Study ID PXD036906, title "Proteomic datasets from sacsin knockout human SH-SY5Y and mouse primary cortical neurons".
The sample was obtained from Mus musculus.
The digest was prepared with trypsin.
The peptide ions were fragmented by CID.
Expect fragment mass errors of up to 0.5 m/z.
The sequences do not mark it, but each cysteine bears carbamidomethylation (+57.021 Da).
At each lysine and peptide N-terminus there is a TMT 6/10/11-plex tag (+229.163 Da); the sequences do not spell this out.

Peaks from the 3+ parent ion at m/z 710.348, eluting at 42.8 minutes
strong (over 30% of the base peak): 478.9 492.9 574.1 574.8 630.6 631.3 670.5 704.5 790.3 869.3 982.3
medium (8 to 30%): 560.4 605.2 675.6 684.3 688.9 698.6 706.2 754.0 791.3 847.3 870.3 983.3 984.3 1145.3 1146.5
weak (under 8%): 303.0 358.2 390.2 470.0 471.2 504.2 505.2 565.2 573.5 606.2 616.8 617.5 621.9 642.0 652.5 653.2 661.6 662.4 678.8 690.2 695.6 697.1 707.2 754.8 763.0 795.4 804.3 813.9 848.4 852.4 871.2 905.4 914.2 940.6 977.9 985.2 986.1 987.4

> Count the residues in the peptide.
It contains 17 residues.

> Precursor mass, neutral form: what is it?
2128.022 Da, calculated as (m/z − 1.00728) × 3.

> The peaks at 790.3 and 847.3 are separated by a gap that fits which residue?
Gap: 57.0 | Match: glycine (G) | Residue mass: 57.0

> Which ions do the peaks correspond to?
492.9 is b7++, 504.2 is y5, 505.2 is y5 isotope, 574.1 is b8++, 605.2 is y6, 606.2 is y6 isotope, 631.3 is b9++, 670.5 is y12++, 704.5 is precursor-H2O+++, 706.2 is y7, 707.2 is y7 isotope, 754.0 is b11-H2O++, 790.3 is b5, 791.3 is b5 isotope, 847.3 is b6, 848.4 is b6 isotope, 869.3 is y8, 977.9 is b16++, 982.3 is y9, 983.3 is y9 isotope, 1145.3 is y10

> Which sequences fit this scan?
CLTADGHYLYTTNSAGR (0.99)

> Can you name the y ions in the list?
y5, y6, y7, y8, y9, y10 and y12.

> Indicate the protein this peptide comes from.
HECT domain E3 ubiquitin protein ligase 4 (Hectd4, E9Q2E4), residues 315 to 331.